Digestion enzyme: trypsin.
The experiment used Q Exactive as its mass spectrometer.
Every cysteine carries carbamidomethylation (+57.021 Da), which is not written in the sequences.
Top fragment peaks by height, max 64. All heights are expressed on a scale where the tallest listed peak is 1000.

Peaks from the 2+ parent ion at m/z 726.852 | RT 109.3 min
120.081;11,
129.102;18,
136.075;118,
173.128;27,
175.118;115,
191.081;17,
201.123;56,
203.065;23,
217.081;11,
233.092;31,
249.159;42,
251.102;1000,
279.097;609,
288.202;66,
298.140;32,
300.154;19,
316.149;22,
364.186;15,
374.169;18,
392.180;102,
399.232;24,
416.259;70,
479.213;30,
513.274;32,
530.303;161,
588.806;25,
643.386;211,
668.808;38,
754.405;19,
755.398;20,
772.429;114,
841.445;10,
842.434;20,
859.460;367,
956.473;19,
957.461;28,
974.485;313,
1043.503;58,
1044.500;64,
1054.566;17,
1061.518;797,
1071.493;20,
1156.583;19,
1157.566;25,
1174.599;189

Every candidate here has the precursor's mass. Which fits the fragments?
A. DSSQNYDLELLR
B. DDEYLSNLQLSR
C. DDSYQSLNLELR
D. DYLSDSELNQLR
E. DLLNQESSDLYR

D = DYLSDSELNQLR.

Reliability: secure
Identified fragments:
m/z 175.118: y1
m/z 288.202: y2
m/z 416.259: y3
m/z 530.303: y4
m/z 643.386: y5
m/z 772.429: y6
m/z 859.460: y7
m/z 974.485: y8
m/z 1061.518: y9
m/z 1174.599: y10
m/z 279.097: b2
m/z 392.180: b3
m/z 479.213: b4
m/z 399.232: y3-NH3
m/z 513.274: y4-NH3
m/z 755.398: y6-NH3
m/z 841.445: y7-H2O
m/z 842.434: y7-NH3
m/z 956.473: y8-H2O
m/z 957.461: y8-NH3
m/z 1043.503: y9-H2O
m/z 1044.500: y9-NH3
m/z 1156.583: y10-H2O
m/z 1157.566: y10-NH3
m/z 374.169: b3-H2O
m/z 251.102: a2
m/z 364.186: a3
m/z 173.128: int. LS-CO
m/z 201.123: int. LS
m/z 203.065: int. SD
m/z 217.081: int. SE
m/z 298.140: int. LSD-H2O
m/z 316.149: int. LSD
m/z 136.075: immonium Y